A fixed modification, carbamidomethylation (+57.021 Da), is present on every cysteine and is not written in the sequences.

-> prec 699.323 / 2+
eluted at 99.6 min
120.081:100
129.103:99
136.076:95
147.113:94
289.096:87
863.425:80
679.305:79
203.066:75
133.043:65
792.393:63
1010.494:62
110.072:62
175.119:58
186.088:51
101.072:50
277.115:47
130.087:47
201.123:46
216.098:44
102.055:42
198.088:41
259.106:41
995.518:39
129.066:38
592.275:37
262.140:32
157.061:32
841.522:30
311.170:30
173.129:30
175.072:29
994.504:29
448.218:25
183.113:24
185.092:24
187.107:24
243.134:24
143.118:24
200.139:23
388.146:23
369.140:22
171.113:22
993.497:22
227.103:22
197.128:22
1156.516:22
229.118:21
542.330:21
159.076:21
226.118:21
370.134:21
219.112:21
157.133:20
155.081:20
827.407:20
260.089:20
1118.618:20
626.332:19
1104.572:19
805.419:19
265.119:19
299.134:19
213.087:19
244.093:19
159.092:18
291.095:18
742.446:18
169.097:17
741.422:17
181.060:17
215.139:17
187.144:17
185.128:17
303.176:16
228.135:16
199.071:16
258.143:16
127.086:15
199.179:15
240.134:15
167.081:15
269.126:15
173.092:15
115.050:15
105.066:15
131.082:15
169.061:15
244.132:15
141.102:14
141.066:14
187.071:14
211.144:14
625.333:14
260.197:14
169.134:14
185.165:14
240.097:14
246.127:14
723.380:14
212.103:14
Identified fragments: 147.113 y_1 +K | 262.140 y_2 +D | 448.218 y_3 +W | 592.275 y_5 +GS | 679.305 y_6 +S | 792.393 y_7 +L | 863.425 y_8 +A | 1010.494 y_9 +F | 203.066 b_2 +SD | 260.089 b_3 +G | 388.146 b_4 +Q | 129.103 y_1-18 | 130.087 y_1-17 | 244.132 y_2-18 | 370.134 b_4-18 | 175.072 a_2 | 240.134 int LSG-18 | 258.143 int LSG | 101.072 Q immonium | 120.081 F immonium | 159.092 W immonium
Ranked matches:
1. SDGQFALSGSWDK [confident, 99%]
Modified residues: none; Calculated monoisotopic mass: 1396.6259 Da; Share of listed intensity explained: 33%; Protein: Small ribosomal subunit protein RACK1 (rack-1, Q21215); Organism: Caenorhabditis elegans; Neutral mass: 1396.631 Da

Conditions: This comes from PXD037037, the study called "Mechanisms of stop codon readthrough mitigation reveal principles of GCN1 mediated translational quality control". Species in the dataset: Caenorhabditis elegans and Homo sapiens. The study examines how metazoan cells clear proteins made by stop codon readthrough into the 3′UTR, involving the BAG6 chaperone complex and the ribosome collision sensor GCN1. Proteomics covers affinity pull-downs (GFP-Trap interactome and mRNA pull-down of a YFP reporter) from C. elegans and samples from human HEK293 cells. The digestion used trypsin. Data were collected with HCD fragmentation on Q Exactive HF.